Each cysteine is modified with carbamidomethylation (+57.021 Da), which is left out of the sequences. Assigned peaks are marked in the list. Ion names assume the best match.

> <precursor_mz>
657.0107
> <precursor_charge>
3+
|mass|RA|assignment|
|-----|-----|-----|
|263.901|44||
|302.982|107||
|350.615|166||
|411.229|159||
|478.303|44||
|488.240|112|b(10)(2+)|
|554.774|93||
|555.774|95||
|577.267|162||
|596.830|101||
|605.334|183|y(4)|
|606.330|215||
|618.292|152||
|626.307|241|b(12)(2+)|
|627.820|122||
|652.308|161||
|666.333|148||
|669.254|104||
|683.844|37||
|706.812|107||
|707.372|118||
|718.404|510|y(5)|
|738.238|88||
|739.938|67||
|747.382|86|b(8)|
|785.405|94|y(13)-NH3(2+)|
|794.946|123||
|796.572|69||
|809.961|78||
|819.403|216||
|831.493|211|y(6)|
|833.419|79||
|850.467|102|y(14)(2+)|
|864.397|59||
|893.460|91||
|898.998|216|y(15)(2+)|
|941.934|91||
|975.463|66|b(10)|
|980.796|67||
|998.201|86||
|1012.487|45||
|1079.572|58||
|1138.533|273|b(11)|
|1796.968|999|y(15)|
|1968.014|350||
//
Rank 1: GDPIGGHINNYLLEK[hydroxyisobutyryl]SR [0.40] / something unlisted [0.60]
Neutral mass: 1968.010 Da

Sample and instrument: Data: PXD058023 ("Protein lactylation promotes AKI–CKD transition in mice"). The sample derives from Mus musculus. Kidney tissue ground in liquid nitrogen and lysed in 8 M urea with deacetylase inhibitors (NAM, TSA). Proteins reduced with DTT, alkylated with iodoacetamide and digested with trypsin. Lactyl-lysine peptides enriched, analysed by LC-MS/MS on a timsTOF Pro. The sample: material: kidney. The protease used was trypsin. Measured on timsTOF Pro. Multiply charged fragments may be listed at their singly charged m/z, since the data were charge-deconvoluted.